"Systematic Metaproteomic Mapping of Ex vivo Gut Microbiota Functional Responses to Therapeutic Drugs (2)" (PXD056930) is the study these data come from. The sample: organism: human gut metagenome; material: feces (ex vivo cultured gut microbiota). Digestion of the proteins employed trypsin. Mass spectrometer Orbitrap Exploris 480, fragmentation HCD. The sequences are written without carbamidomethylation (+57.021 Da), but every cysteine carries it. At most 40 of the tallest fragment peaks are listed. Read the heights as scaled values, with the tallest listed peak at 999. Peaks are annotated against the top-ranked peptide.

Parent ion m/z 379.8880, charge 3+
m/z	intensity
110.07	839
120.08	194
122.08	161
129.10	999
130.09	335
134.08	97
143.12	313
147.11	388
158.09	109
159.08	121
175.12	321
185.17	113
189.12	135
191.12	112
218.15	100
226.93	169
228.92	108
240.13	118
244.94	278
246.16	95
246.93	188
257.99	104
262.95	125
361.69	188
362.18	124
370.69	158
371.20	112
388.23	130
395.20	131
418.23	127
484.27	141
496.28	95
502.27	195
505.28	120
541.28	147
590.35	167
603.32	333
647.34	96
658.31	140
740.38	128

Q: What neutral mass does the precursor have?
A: Subtract 1.00728 from the m/z and multiply the result by 3: 1136.642 Da.

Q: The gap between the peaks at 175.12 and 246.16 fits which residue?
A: The gap amounts to 71.04; the matching residue is alanine (A) at residue mass 71.04.

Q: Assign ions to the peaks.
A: imm H (110.07); y1-NH3 (158.09); y1 (175.12); y2 (246.16); y7-H2O^2 (361.69); y7-NH3^2 (362.18); y7^2 (370.69); y4-NH3 (371.20); y4 (388.23); y8-H2O^2 (418.23); y10-H2O^2 (496.28); y5 (502.27); y10^2 (505.28); y6 (603.32); y7 (740.38)

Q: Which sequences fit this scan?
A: KGVLHTNAAAR (0.99)

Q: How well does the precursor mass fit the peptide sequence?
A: m/z (calc) = 379.8878; error = +0.6 ppm.

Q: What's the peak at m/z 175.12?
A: m/z 175.12: y1, the last residue (R), charge 1+.